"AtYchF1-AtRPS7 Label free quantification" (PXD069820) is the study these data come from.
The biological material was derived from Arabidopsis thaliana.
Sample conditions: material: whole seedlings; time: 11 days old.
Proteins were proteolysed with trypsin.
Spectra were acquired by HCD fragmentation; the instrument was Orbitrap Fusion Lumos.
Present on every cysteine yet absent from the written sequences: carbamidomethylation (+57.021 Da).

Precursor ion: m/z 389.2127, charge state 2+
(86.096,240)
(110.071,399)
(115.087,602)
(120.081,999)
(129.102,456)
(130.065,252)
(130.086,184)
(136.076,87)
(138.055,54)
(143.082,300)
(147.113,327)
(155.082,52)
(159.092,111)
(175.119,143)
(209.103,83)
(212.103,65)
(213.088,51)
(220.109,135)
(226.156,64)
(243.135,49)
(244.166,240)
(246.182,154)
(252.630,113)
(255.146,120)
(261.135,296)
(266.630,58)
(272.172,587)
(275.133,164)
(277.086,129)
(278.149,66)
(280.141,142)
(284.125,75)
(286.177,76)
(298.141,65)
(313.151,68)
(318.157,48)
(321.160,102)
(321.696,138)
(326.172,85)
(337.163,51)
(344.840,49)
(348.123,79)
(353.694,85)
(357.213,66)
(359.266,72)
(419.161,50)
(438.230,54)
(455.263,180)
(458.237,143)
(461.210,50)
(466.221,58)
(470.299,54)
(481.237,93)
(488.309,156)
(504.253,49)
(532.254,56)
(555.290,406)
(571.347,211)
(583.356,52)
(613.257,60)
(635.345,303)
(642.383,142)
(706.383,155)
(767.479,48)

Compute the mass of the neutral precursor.
776.411 Da; that is (m/z − 1.00728) times 2.

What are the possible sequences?
AAM[Oxidation]ELVK
Chance of being right: 0.99
Alternatives: nothing close

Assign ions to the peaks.
115.087 [a2], 129.102 [y1-H2O], 147.113 [y1], 635.345 [y5], 143.082 [b2], 86.096 [immonium L/I], 571.347 [y5-CH4SO], 130.086 [y1-NH3], 488.309 [y4], 706.383 [y6], 246.182 [y2], 642.383 [y6-CH4SO], 321.696 [y6-CH4SO++], 353.694 [y6++], 348.123 [internal AM[Oxidation]E], 359.266 [y3], 357.213 [precursor-CH4SO++], 470.299 [y4-H2O], 461.210 [internal AM[Oxidation]EL], 419.161 [b4]

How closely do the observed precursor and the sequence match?
The deviation from the calculated m/z of 389.2124 is +0.8 ppm.

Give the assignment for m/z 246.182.
Ion: y2. m/z: 246.182. Corresponds to the last 2 residues (VK), charge 1+.